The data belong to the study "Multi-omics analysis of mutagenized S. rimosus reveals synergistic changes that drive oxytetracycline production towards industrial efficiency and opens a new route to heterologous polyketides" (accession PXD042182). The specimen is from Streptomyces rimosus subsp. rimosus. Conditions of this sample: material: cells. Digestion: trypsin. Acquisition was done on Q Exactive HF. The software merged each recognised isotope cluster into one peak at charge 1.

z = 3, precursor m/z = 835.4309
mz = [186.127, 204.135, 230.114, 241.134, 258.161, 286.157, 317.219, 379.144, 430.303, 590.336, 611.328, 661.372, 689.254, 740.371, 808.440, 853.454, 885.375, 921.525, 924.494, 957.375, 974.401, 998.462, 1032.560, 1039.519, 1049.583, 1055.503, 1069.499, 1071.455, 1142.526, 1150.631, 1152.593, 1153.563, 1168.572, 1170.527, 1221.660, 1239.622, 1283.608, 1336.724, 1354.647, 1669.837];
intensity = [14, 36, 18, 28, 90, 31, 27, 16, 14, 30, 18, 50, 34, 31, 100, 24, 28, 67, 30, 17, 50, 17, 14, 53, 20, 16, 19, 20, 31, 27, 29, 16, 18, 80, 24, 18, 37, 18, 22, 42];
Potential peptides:
* WVYDGTHDPVLATQLFAC(cam)LLGK [0.90]
Mods: carbamidomethylation on C18; Molecular formula: C116H174N28O32S; Monoisotopic mass: 2503.2570 Da; Bonds covered: 14 of 21; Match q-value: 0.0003
Fragment annotation: y2 204.14 | y3 317.22 | y4 430.30 | y5 590.34 | y6 661.37 | y7 808.44 | y8 921.53 | y9 1049.58 | y10 1150.63 | y11 1221.66 | b2 286.16 | b8 974.40 | b9 1071.46 | b10 1170.53 | b11 1283.61 | b12 1354.65 | y9-NH3 1032.56 | a2 258.16 | a10 1142.53 | int(TQ) 230.11 | int(FAC(cam)) 379.14